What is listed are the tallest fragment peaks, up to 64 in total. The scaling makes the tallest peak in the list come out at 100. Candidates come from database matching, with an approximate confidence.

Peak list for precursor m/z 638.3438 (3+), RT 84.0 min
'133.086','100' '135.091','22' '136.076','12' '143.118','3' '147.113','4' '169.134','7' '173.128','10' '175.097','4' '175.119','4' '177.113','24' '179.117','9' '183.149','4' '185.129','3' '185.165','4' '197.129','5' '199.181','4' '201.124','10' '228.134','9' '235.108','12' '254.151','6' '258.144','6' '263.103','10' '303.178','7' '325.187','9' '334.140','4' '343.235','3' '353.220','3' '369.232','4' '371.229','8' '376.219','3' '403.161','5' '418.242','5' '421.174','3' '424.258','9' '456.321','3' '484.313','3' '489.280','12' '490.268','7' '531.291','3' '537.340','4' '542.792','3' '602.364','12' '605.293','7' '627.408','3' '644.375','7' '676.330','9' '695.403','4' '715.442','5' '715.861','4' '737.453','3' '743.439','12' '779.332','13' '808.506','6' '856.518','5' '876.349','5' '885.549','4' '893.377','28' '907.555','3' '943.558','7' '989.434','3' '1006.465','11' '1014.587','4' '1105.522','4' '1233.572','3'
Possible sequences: {"ISLGLPVGAVINCADNTGAK": "confident"}
Mods: none; Formula: C82H141N23O27S; Bonds covered: 14 of 19; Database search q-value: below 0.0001; Order not shown by the fragments: I1-S2, L3-G4, P6-V7, T17-A19
Marked peaks: 147.113 is y1 | 173.128 is a2 | 201.124 is b2 | 228.134 is internal VGA | 254.151 is internal PVG | 258.144 is y3-NH3 | 325.187 is internal PVGA | 343.235 is a4 | 353.220 is b4-H2O | 371.229 is b4 | 376.219 is y4 | 424.258 is internal PVGAV | 456.321 is a5 | 484.313 is b5 | 490.268 is y5 | 537.340 is internal PVGAVI | 605.293 is y6 | 676.330 is y7 | 737.453 is b8 | 779.332 is y8 | 808.506 is b9 | 876.349 is y9-NH3 | 893.377 is y9 | 907.555 is b10 | 989.434 is y10-NH3 | 1006.465 is y10 | 1105.522 is y11 | 1233.572 is y13

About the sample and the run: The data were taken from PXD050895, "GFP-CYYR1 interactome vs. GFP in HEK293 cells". The sample was sourced from Homo sapiens. Recorded for this sample: strain: HEK293; material: cell lysate; extract: GFP-Trap affinity pull-down. Protease: trypsin. Fragmentation was carried out by HCD, with Q Exactive HF-X as the instrument.